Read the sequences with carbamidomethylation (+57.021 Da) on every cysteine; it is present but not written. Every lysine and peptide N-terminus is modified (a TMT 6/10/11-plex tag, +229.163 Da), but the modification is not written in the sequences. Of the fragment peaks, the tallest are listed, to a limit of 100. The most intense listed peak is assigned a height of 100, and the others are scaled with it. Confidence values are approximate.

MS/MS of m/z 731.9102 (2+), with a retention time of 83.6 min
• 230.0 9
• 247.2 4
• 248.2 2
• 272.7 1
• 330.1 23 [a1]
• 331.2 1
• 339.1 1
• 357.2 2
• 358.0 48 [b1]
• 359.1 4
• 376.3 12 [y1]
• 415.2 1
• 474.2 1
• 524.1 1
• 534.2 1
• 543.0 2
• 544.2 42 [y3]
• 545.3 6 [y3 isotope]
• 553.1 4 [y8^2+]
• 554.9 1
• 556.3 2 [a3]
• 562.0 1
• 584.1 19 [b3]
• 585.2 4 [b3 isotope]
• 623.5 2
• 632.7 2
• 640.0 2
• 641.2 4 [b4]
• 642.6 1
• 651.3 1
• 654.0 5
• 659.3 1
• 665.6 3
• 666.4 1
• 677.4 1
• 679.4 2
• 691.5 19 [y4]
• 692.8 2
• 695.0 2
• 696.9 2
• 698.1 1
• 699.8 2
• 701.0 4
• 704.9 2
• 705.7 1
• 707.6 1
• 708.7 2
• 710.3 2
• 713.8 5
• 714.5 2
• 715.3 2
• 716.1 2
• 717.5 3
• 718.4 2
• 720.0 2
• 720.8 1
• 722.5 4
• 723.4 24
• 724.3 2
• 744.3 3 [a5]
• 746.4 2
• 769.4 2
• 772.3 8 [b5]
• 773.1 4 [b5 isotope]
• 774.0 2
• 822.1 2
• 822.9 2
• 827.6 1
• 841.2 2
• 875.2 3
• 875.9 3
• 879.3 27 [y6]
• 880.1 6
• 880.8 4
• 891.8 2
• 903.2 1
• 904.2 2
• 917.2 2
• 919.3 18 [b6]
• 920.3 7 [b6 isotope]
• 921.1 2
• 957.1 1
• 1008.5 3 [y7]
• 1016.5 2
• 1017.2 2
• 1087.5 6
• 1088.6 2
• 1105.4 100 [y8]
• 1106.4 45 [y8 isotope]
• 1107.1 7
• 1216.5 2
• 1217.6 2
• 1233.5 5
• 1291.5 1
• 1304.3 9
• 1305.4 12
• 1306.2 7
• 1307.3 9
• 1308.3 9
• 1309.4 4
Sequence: QPEGMFPAK
Confidence in the match: confident, 99%
Modifications: only the fixed ones | Theoretical neutral mass: 1461.8056 Da | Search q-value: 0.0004 | Source protein: G protein-regulated inducer of neurite outgrowth 1 (Gprin1, Q3UNH4)

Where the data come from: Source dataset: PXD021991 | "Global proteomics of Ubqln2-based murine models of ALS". Species in the dataset: Homo sapiens and Mus musculus. The sample: material: hippocampus; tmt channels: Ubqln2 knockout and wild type littermates mixed; method: TMT10-plex SPS-MS3, Orbitrap Fusion; fraction: 9. The digestion used trypsin. The data were collected using CID fragmentation. The fragment scans are low resolution (about ±0.5 m/z).